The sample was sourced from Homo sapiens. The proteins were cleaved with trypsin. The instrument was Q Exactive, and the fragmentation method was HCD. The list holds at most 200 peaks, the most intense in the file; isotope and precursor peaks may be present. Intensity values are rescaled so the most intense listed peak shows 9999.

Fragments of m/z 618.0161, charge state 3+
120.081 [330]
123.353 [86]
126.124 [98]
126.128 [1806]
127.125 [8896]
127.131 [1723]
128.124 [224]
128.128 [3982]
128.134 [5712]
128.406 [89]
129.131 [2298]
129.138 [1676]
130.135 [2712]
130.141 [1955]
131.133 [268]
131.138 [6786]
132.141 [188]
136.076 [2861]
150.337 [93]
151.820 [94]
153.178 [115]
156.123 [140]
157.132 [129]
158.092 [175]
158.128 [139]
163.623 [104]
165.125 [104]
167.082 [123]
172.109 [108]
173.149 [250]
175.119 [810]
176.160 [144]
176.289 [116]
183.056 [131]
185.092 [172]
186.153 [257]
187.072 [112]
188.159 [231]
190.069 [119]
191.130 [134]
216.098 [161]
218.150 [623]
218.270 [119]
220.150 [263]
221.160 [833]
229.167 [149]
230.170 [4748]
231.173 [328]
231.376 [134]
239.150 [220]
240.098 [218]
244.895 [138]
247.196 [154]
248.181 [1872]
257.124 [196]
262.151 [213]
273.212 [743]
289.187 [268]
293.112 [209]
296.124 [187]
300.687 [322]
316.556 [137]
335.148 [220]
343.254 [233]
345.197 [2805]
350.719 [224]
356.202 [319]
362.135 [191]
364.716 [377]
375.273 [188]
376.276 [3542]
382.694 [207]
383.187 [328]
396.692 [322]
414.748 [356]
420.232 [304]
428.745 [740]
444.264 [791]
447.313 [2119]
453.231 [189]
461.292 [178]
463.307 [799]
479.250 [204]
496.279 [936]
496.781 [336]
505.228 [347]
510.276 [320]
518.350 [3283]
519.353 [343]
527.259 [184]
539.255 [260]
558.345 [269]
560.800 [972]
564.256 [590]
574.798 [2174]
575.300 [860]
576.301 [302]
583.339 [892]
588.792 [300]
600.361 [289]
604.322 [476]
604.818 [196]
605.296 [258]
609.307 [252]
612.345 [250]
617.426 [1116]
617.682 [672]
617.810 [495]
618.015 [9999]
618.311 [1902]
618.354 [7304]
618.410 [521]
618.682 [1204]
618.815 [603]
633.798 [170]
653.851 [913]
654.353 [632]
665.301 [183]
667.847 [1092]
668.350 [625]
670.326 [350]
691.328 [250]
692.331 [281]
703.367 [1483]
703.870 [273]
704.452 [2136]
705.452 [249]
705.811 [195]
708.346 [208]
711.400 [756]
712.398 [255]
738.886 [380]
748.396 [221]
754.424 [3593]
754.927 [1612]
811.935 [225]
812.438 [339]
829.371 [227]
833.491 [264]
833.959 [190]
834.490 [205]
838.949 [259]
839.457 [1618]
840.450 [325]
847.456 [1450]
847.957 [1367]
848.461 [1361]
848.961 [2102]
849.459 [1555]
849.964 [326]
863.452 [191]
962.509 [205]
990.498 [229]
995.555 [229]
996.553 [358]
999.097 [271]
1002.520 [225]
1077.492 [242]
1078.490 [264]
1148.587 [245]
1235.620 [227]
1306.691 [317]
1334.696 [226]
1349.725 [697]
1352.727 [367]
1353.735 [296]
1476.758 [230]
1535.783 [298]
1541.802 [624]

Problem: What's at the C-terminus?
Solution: Lysine [K].

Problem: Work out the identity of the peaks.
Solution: 126.124 reporter | 126.128 reporter | 127.125 reporter | 127.131 reporter | 128.124 reporter | 128.128 reporter | 128.134 reporter | 129.131 reporter | 129.138 reporter | 130.135 reporter | 130.141 reporter | 131.133 reporter | 131.138 reporter | 132.141 reporter isotope | 136.076 immonium Y | 230.170 intact tag | 231.173 intact tag isotope | 257.124 int(QQ) | 293.112 int(YE) | 300.687 b3 2+ | 345.197 b1 | 356.202 b4-NH3 2+ | 364.716 b4 2+ | 376.276 y1 | 420.232 b5-NH3 2+ | 428.745 b5 2+ | 444.264 b2 | 447.313 y2 | 510.276 b6 2+ | 518.350 y3 | 519.353 y3 isotope | 574.798 b7 2+ | 575.300 b7 2+ isotope | 583.339 b3-NH3 | 600.361 b3 | 609.307 b8-H2O 2+ | 612.345 parent-NH3 3+ | 618.015 parent 3+ | 618.354 parent 3+ isotope | 618.682 parent 3+ 2nd isotope | 667.847 b9 2+ | 668.350 b9 2+ isotope | 703.367 b10 2+ | 703.870 b10 2+ isotope | 704.452 y5 | 705.452 y5 isotope | 711.400 b4-NH3 | 712.398 b4-NH3 isotope | 738.886 b11 2+ | 754.424 y11 2+ | 754.927 y11 2+ isotope | 833.491 y6 | 834.490 y6 isotope | 839.457 b5-NH3 | 996.553 y7 | 1002.520 b6-NH3 | 1148.587 b7 | 1235.620 b8 | 1306.691 a9 | 1334.696 b9 | 1476.758 b11

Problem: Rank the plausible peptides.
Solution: [+229.1629]-DVRQQYESVAAK[+229.1629] [0.99]

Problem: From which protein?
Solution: Vimentin (VIM, P08670), residues 271 to 282.